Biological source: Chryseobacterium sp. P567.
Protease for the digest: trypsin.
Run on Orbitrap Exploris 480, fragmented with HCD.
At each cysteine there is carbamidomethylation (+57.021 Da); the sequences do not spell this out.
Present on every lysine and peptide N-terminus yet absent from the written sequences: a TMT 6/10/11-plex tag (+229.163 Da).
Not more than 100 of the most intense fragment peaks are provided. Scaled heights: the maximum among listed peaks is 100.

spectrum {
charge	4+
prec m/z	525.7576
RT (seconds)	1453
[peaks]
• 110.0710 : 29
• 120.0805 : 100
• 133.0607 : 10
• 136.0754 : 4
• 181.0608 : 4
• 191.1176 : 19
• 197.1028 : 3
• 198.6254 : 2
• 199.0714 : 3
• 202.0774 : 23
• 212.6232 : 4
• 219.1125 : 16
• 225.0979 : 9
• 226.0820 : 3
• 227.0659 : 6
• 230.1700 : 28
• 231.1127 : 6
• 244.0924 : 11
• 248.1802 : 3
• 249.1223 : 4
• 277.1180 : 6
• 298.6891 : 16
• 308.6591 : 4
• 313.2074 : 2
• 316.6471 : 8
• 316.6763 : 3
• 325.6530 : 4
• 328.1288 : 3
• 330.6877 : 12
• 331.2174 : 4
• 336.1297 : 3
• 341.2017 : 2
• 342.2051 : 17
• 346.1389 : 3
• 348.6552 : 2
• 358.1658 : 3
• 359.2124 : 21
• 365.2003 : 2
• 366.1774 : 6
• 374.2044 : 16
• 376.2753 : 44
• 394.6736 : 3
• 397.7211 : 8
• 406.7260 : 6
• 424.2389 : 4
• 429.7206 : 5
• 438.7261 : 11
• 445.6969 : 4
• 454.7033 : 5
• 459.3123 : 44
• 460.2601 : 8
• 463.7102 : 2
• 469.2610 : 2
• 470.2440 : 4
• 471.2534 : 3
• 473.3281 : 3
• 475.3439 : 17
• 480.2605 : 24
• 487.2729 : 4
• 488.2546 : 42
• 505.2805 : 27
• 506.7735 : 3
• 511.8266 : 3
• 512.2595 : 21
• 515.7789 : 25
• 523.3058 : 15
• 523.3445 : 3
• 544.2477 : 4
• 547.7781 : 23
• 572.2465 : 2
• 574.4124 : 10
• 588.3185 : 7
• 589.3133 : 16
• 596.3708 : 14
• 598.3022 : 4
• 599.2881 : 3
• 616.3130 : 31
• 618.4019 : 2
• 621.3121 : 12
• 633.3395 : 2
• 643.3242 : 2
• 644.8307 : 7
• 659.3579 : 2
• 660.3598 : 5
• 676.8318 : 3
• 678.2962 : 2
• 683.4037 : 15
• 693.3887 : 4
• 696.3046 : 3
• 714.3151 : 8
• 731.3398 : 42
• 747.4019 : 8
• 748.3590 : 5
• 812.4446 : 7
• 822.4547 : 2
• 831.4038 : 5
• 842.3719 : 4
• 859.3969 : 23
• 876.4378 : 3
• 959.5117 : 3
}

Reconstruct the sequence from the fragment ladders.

Neutral mass 2099.001 Da (precursor m/z 525.7576, 4+).

y series (read from the C-terminus; start 19.018, water plus a proton):
y1 376.2753: +357.2575 = K(+229.16)
y2 523.3058: +147.0305 = M(+15.99)
y4 747.4019: +224.0961 = tentatively H + S, order unknown
y5 876.4378: +129.0359 = E
Subtracting the last y ion from MH+: 1223.57 = a gap, left open

b series, N-terminal residue first, counted from a proton (1.007):
b1 359.2124: +358.2051 = E with the terminal +229.16
b2 488.2546: +129.0422 = E
b3 616.3130: +128.0584 = Q
b4 731.3398: +115.0268 = D
b5 859.3969: +128.0571 = Q

The complement of y 876.4378 lies 365.18 from b 859.3969: a gap, left open

These steps get as far as EEQDQ(365.18 Da)E(224.0961 Da)M(ox)K, leaving the gaps open.

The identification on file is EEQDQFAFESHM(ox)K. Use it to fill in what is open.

- FAF: calculated 365.174, observed 365.18
- SH: calculated 224.091, observed 224.0961
Peptide mass: 2099.004 Da (calculated).

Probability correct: 99%
Labelled peaks: 110.0710 is Imm-H | 120.0805 is Imm-F | 191.1176 is internal FA-CO | 197.1028 is internal SH-CO | 219.1125 is internal FA | 225.0979 is internal SH | 230.1700 is whole tag | 244.0924 is internal QD | 249.1223 is internal FE-CO | 277.1180 is internal FE | 298.6891 is y3-CH4SO++ | 330.6877 is y3++ | 331.2174 is a1 | 342.2051 is y4-CH4SO++ | 359.2124 is b1 | 365.2003 is y4-H2O++ | 374.2044 is y4++ | 376.2753 is y1 | 406.7260 is y5-CH4SO++ | 429.7206 is y5-H2O++ | 438.7261 is y5++ | 459.3123 is y2-CH4SO | 460.2601 is a2 | 470.2440 is b2-H2O | 480.2605 is y6-CH4SO++ | 488.2546 is b2 | 512.2595 is y6++ | 515.7789 is y7-CH4SO++ | 523.3058 is y2 | 547.7781 is y7++ | 588.3185 is a3 | 589.3133 is y8-CH4SO++ | 596.3708 is y3-CH4SO | 598.3022 is b3-H2O | 599.2881 is b3-NH3 | 616.3130 is b3 | 621.3121 is y8++ | 676.8318 is y9-NH3++ | 683.4037 is y4-CH4SO | 714.3151 is b4-NH3 | 731.3398 is b4 | 747.4019 is y4 | 812.4446 is y5-CH4SO | 831.4038 is a5 | 842.3719 is b5-NH3 | 859.3969 is b5 | 876.4378 is y5 | 959.5117 is y6-CH4SO